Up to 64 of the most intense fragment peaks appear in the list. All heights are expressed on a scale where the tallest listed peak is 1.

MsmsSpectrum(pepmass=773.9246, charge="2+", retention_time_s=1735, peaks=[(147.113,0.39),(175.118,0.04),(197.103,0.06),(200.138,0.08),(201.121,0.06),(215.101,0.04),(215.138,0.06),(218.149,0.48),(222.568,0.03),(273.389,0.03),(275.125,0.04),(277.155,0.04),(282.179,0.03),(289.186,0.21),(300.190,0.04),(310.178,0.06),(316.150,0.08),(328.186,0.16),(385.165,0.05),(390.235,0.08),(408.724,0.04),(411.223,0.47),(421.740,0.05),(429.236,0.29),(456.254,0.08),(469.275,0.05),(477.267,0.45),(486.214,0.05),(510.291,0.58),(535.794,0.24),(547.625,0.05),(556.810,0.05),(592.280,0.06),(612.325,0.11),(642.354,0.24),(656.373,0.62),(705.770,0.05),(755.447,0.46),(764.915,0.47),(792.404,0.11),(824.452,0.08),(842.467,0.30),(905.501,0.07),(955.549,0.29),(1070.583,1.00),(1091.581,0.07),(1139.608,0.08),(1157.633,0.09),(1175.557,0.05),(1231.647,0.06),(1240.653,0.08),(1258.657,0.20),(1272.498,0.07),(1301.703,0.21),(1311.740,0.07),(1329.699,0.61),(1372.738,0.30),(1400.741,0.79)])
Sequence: GRLESVLSLDSTAAK (99%)
Modified residues: none; Elemental formula: C65H115N19O24; Calculated mass: 1545.8362 Da; Backbone bonds with an ion: 10 of 14; Precursor neutral mass: 1545.835 Da
Fragment annotation:
  1070.583 b10
  1400.741 b14
  1329.699 b13
  218.149 y2
  764.915 p-H2O++
  755.447 b7
  477.267 y5
  147.113 y1
  842.467 b8
  1372.738 a14
  955.549 b9
  429.236 LESV internal
  642.354 b6
  535.794 b10++
  289.186 y3
  1301.703 a13
  1258.657 b12
  792.404 y8
  1157.633 b11
  824.452 b8-H2O
  456.254 b4
  390.235 y4
  200.138 y2-H2O
  1139.608 b11-H2O
  316.150 ESV internal
  1240.653 b12-H2O
  905.501 y9
  1091.581 y11
  197.103 b2-NH3
  201.121 y2-NH3
  421.740 b8++
  469.275 b9-H2O++
  300.190 SVL internal
  282.179 SVL-H2O internal

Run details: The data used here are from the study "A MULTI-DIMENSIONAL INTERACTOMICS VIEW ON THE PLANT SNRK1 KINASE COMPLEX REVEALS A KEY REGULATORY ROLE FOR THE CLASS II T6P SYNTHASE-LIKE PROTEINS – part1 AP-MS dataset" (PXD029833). Species of origin: Arabidopsis thaliana. Peptides were generated by digestion with trypsin.